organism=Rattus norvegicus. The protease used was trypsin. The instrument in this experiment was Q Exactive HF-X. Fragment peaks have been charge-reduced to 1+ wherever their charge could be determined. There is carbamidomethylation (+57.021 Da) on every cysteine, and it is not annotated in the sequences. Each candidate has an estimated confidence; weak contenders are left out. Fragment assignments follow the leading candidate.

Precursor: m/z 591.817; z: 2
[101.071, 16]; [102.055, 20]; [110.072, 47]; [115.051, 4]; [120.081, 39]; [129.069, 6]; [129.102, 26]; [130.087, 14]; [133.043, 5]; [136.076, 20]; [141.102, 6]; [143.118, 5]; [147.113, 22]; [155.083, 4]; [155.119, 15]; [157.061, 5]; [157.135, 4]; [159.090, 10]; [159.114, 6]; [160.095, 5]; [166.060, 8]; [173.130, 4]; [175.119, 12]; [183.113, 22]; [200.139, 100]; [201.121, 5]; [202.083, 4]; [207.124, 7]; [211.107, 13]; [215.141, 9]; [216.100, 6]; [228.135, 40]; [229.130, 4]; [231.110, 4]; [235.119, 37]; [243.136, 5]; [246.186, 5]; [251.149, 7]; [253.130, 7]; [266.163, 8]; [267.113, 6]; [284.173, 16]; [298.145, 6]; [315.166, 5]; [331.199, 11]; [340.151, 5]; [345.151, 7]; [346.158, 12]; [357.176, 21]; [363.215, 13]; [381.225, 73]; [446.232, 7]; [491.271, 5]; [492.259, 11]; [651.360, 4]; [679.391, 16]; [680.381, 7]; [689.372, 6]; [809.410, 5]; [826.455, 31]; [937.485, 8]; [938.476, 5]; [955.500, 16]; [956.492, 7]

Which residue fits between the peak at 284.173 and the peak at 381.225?
A gap of 97.052 fits proline (P), residue mass 97.053.

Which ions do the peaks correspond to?
147.113 y1 +K, 284.173 y2 +H, 381.225 y3 +P, 679.391 y6 +GLQ, 826.455 y7 +F, 955.500 y8 +E, 228.135 b2 +NL, 357.176 b3 +E, 129.102 y1-H2O, 130.087 y1-NH3, 266.163 y2-H2O, 363.215 y3-H2O, 491.271 y4-H2O, 492.259 y4-NH3, 937.485 y8-H2O, 938.476 y8-NH3, 211.107 b2-NH3, 340.151 b3-NH3, 200.139 a2, 207.124 int. PH-CO, 215.141 int. LE-CO, 235.119 int. PH, 243.136 int. LE, 101.071 immonium Q, 102.055 immonium E, 110.072 immonium H, 120.081 immonium F

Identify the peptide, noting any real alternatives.
NLEFGLQPHK (prob. 99%)

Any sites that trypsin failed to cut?
No missed sites.